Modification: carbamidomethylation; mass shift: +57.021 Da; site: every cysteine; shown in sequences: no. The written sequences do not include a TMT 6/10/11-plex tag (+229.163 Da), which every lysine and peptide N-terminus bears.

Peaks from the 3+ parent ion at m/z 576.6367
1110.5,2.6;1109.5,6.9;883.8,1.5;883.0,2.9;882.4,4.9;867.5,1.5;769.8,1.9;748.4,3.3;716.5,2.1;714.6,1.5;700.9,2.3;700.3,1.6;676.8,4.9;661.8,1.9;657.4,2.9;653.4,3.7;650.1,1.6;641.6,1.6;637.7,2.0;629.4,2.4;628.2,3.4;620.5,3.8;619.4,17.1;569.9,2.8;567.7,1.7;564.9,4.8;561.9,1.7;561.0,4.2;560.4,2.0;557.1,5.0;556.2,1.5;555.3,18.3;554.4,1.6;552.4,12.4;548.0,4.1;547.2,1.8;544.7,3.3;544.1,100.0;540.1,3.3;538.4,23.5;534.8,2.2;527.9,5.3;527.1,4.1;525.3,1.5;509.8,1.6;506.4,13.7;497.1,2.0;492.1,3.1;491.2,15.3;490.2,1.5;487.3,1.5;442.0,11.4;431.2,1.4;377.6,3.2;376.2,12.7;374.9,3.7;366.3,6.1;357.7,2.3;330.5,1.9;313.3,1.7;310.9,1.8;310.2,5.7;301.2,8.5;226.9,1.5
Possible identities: {"LNATAS[Phospho]LEQDK": 0.95}
Calculated monoisotopic mass: 1726.8908 Da | Precursor error: -1.5 ppm | Bonds covered: 4 of 10 | Protein match: Wolframin (Wfs1, P56695) | Taxon: Mus musculus | Observed mass: 1726.888 Da | Stretches of unproven order: L1-L7
Peaks accounted for:
m/z 301.2: y3-H2O(2+)
m/z 310.2: y3(2+)
m/z 376.2: y1
m/z 442.0: b7-H3PO4(2+)
m/z 491.2: y2
m/z 492.1: y2+i
m/z 506.4: b8-H3PO4(2+)
m/z 544.1: prec-H3PO4(3+)
m/z 555.3: b8(2+)
m/z 619.4: y3
m/z 620.5: y3+i
m/z 676.8: b10(2+)
m/z 748.4: y4
m/z 882.4: b7-H3PO4
m/z 1109.5: b8
m/z 1110.5: b8+i

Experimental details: In terms of species, the sample is from Mus musculus. Recorded for this sample: material: striatum; treatment: L-DOPA; extract: phosphopeptide enrichment (Fe-NTA). Digestion was done with trypsin. Which instrument and fragmentation? Orbitrap Fusion and CID. Fragment m/z values are accurate only to about 0.5.